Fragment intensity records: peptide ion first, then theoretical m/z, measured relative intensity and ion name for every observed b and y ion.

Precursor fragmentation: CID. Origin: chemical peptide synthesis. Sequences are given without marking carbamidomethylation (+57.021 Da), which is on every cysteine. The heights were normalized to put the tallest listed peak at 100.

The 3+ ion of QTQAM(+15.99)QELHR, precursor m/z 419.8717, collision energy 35
175.1190 5 y1
213.1346 11 y3 2+
312.1779 11 y2
341.6852 26 y5 2+
425.2619 16 y3
450.7214 100 y7 2+
514.7507 47 y8 2+
542.2480 5 b9 2+
554.3045 11 y4
565.2746 5 y9 2+
682.3631 5 y5

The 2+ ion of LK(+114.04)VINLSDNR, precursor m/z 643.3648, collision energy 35
289.1619 25 y2
341.7159 5 b5 2+
356.2292 21 b2
404.1888 5 y3
455.2976 35 b3
491.2209 29 y4
568.3817 25 b4
586.8228 20 y9 2+
604.3049 18 y5
682.4246 6 b5
718.3478 52 y6
795.5087 17 b6
831.4319 63 y7
882.5407 4 b7
930.5003 100 y8
997.5677 18 b8
1111.6106 2 b9

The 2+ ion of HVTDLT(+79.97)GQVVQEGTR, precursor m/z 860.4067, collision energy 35
276.1666 8 y2
333.1881 19 y3
338.1823 5 b3
394.7167 2 y7 2+
402.6680 2 b7 2+
453.2092 33 b4
458.7460 4 y8 2+
462.2307 17 y4
466.6973 3 b8 2+
487.2567 2 y9 2+
516.2315 2 b9 2+
565.7657 7 b10 2+
566.2933 20 b5
577.7637 8 y10 2+
590.2892 47 y5
634.3057 4 y11 2+
689.3577 52 y6
691.8192 1 y12 2+
694.3163 5 b12 2+
742.3431 6 y13 2+
747.3073 12 b6
773.3509 9 b14 2+
788.4261 40 y7
791.8773 9 y14 2+
804.3287 34 b7
916.4847 12 y8
932.3873 13 b8
973.5061 100 y9
1031.4558 20 b9
1130.5242 25 b10
1154.5201 16 y10
1258.5828 9 b11
1267.6042 16 y11
1382.6311 8 y12
1387.6254 10 b12
1483.6788 43 y13
1545.6945 6 b14

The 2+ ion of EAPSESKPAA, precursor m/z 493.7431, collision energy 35
201.0870 10 b2
258.1448 5 y3
385.1718 4 b4
386.2398 4 y4
393.7032 100 y8 2+
449.2193 2 b9 2+
473.2718 12 y5
602.3144 2 y6
689.3464 1 y7
786.3992 13 y8

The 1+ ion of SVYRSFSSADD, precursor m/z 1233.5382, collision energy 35
506.2722 2 b4
740.3726 2 b6
827.4046 1 b7
914.4366 2 b8
985.4738 3 b9
1047.4377 2 y9
1100.5007 100 b10